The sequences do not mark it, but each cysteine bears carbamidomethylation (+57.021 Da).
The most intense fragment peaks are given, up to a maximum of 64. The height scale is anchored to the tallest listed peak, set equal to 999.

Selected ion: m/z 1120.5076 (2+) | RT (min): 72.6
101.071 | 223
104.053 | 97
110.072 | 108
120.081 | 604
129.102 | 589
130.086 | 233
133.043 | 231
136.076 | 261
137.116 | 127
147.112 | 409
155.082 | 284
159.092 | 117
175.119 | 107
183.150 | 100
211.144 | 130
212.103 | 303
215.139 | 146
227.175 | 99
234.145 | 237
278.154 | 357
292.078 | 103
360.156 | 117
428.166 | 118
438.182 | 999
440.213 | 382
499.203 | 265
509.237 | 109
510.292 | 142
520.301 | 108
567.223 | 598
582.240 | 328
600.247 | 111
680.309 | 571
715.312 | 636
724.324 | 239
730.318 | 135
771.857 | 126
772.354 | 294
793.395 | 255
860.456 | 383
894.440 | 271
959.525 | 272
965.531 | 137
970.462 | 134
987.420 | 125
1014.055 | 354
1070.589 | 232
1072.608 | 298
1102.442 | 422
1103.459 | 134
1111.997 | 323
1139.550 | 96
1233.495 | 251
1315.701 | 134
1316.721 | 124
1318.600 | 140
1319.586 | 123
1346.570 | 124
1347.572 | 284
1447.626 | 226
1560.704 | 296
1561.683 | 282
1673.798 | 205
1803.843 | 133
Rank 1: GQDRWSQEDMLTLLECMK (prob. 99%)
Modifications: only the fixed ones; Calculated monoisotopic mass: 2239.0072 Da; Precursor mass error: -2.9 ppm; Explained intensity: 56%; Bond coverage: 12 of 17; Protein: Nucleolar transcription factor 1 (UBTF, P17480); Neutral mass: 2239.001 Da; Order not fixed by the main ion series: G1-D3, R4-S6, Q7-E8
Marked peaks:
y3 438.182
b12-18^2 715.312
y4 567.223
y1-18 129.102
y5 680.309
b9 1102.442
y1 147.112
y2 278.154
precursor-17^2 1111.997
b13 1560.704
b13-17^2 772.354
y7 894.440
y6 793.395
b10 1233.495
b12^2 724.324
y1-17 130.086
Imm-C(cam) 133.043
b12 1447.626
Imm-Q 101.071
b14 1673.798
int(LT) 215.139
b6 730.318
y15^2 970.462
b13-18^2 771.857
b8 987.420
b11 1346.570
Imm-W 159.092
int(DML) 360.156
int(CM) 292.078
int(LL) 227.175
Imm-M 104.053

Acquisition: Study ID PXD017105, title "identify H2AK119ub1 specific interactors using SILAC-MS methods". Material from Homo sapiens was analysed. Experimental condition: strain: HEK293T; material: nuclear extract pull-down; extract: mononucleosome pull-down, in-gel digest; bait: H2AK119ub1 mononucleosome and unmodified H2A mononucleosome mixed. Cleaved with trypsin. The instrument in this experiment was Q Exactive; ions were fragmented by HCD.